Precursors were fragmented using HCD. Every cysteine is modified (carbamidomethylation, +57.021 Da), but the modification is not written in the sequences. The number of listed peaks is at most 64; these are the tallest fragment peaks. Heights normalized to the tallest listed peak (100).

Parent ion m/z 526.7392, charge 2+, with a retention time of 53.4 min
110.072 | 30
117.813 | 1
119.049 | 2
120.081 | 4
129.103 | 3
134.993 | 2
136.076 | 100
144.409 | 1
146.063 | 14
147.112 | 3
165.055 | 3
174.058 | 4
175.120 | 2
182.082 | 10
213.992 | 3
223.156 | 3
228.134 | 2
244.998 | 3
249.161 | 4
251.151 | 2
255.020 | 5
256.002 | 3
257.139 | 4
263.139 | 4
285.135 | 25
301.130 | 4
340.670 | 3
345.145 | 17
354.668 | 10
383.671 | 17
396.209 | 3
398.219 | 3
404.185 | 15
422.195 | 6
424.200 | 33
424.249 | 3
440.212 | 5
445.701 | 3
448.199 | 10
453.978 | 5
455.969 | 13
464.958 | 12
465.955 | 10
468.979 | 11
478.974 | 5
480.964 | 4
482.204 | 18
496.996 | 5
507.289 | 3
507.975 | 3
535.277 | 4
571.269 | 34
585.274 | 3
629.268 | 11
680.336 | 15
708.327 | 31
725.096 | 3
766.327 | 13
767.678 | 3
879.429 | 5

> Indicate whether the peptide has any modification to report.
Affirmative: acetylation on the N-terminus.

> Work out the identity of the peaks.
mz,ion
182.082,y1
345.145,y2
482.204,y3
629.268,y4
766.327,y5
383.671,y5²⁺
440.212,y6²⁺
174.058,b1
424.200,b3
571.269,b4
708.327,b5
354.668,b5²⁺
146.063,a1
396.209,a3
680.336,a5
223.156,internal LH-CO
251.151,internal LH
257.139,internal HF-CO
285.135,internal HF
301.130,internal HY
398.219,internal LHF
422.195,internal HFH
448.199,internal FHY
535.277,internal LHFH
110.072,Imm-H
120.081,Imm-F
136.076,Imm-Y

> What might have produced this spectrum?
(+42.01)-MLHFHYY
Confidence: very strong, 99%

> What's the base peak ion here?
The peak at m/z 136.076 belongs to Imm-Y, i.e. the immonium ion of tyrosine.

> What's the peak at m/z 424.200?
The annotation at m/z 424.200 is b3, which stands for the first 3 residues (MLH), charge 1+.